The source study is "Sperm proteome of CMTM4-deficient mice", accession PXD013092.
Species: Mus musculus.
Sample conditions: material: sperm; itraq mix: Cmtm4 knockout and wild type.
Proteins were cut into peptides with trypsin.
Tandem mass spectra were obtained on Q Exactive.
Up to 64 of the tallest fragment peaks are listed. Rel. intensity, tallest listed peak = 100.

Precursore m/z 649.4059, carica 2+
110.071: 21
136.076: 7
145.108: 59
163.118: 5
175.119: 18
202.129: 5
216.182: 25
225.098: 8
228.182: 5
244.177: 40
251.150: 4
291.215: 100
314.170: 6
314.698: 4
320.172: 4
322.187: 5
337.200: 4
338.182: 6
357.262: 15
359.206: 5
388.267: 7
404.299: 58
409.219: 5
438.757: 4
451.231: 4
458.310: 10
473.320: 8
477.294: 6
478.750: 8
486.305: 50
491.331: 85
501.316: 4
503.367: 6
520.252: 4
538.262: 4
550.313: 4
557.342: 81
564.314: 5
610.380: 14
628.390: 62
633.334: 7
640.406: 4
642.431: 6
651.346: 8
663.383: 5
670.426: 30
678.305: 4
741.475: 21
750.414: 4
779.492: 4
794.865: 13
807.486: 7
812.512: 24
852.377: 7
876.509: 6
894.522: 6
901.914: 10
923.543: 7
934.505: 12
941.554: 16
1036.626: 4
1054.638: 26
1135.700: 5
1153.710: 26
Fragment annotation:
y(1) +K(+144.10)	291.22
y(2) +I	404.30
y(3) +S	491.33
y(4) +H	628.39
y(4)++	314.70
y(5) +L	741.48
y(6) +A	812.51
y(7) +E	941.55
y(8) +L	1054.64
b(1) +(+144.10)-V	244.18
b(2) +L	357.26
b(3) +E	486.31
b(4) +A	557.34
b(5) +L	670.43
b(6) +H	807.49
b(7) +S	894.52
y(3)-H2O	473.32
y(4)-H2O	610.38
y(7)-H2O	923.54
y(8)-H2O	1036.63
b(7)-H2O	876.51
b(7)-H2O++	438.76
a(1)	216.18
a(3)	458.31
a(5)	642.43
a(6)	779.49
p-H2O++	640.41
internal-HS	225.10
internal-LH	251.15
internal-LEA	314.17
internal-LHS-H2O	320.17
internal-ALH	322.19
internal-LHS	338.18
internal-ALHS	409.22
internal-EALH	451.23
imm(H)	110.07
intact tag	145.11
Candidate peptides:
- (+144.10)-VLEALHSIK(+144.10) | 99%
Modifications: an iTRAQ 4-plex tag on the N-terminus and an iTRAQ 4-plex tag on K9
Error: -2.8 ppm
Backbone bonds with an ion: 8 of 8
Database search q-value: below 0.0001
From protein: Carbonic anhydrase 2 (Ca2, P00920)
Location: 159-167
Taxon: Mus musculus
Precursor neutral mass: 1296.797 Da
Order taken from the database: none